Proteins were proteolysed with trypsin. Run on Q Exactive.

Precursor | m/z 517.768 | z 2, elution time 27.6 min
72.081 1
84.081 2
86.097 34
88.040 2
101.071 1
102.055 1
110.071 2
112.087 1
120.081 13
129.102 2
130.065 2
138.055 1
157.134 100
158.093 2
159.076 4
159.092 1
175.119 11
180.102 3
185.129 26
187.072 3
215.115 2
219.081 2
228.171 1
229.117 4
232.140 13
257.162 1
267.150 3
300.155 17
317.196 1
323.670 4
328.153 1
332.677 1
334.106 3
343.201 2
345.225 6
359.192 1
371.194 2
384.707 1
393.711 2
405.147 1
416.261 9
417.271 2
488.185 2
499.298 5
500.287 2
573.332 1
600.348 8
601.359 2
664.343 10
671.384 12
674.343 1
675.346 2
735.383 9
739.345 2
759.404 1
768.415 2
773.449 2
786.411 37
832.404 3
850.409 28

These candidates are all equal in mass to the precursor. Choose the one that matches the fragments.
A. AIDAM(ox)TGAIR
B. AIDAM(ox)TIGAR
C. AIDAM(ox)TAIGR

C (AIDAM(ox)TAIGR).

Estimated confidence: 99%
Fragment matches: 86.097 [L/I immonium], 88.040 [D immonium], 112.087 [R-NH3 immonium], 157.134 [a2+], 158.093 [y1-NH3+], 159.076 [internal DA-CO], 175.119 [y1+], 185.129 [b2+], 187.072 [internal DA], 215.115 [y2-NH3+], 219.081 [internal AM(ox)], 229.117 [internal ID], 232.140 [y2+], 300.155 [b3+], 323.670 [y6-H2O++], 332.677 [y6++], 334.106 [internal DAM(ox)], 343.201 [a4+], 345.225 [y3+], 359.192 [y7-H2O++], 371.194 [b4+], 416.261 [y4+], 499.298 [y5-H2O+], 500.287 [y5-NH3+], 600.348 [y6-CH4SO+], 664.343 [y6+], 671.384 [y7-CH4SO+], 735.383 [y7+], 786.411 [y8-CH4SO+], 832.404 [y8-H2O+], 850.409 [y8+]